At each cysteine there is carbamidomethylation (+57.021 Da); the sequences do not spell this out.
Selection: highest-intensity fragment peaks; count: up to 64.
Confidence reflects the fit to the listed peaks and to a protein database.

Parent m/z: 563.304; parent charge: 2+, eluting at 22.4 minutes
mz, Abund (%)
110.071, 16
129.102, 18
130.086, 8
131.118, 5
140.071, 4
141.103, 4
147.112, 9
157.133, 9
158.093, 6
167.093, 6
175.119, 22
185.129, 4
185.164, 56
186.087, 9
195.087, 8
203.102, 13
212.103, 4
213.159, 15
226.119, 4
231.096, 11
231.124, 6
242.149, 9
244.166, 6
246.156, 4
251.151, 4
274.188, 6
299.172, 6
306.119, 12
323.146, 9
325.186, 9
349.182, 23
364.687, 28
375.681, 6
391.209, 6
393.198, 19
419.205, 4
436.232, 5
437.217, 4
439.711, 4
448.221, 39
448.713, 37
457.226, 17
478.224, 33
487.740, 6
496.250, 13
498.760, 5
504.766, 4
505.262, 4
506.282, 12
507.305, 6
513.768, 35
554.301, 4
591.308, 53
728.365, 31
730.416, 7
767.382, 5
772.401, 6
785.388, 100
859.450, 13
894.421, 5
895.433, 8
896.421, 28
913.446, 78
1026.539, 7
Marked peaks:
m/z 110.071: imm. H
m/z 158.093: y(1)-NH3
m/z 167.093: internal GH-CO
m/z 175.119: y(1)
m/z 185.164: a(2)
m/z 186.087: internal QG
m/z 195.087: internal GH
m/z 213.159: b(2)
m/z 242.149: internal LQ
m/z 251.151: internal HL
m/z 299.172: internal LQG
m/z 323.146: internal QGH
m/z 349.182: y(3)
m/z 364.687: y(6)^2+
m/z 393.198: y(7)^2+
m/z 436.232: internal LQGH
m/z 448.221: y(8)-H2O^2+
m/z 448.713: y(8)-NH3^2+
m/z 457.226: y(8)^2+
m/z 478.224: y(4)
m/z 504.766: y(9)-H2O^2+
m/z 513.768: y(9)^2+
m/z 554.301: p-H2O^2+
m/z 591.308: y(5)
m/z 728.365: y(6)
m/z 767.382: y(7)-H2O
m/z 785.388: y(7)
m/z 895.433: y(8)-H2O
m/z 896.421: y(8)-NH3
m/z 913.446: y(8)
m/z 1026.539: y(9)
Assignment: VLQGHLESSR
Estimated confidence: 99%
Modified residues: none | Chemical formula: C47H80N16O16 | Monoisotopic mass: 1124.5938 Da | Share of listed intensity explained: 75% | Backbone bonds with an ion: 8 of 9 | From protein: Platelet glycoprotein Ib alpha chain (GP1BA, P07359) | Protein's organism: Homo sapiens | Neutral mass: 1124.593 Da | Residues the ladder does not order: none

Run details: Species: Homo sapiens. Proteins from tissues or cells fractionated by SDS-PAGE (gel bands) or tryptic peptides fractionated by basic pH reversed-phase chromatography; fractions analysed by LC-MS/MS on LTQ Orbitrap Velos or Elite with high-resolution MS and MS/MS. Sample details: clinical group: histologically normal; time: adult; material: platelets; extract: SDS-PAGE gel protein fractionation; method: gel fractionation, LTQ Orbitrap Elite; fraction: 04. Precursors were fragmented using HCD.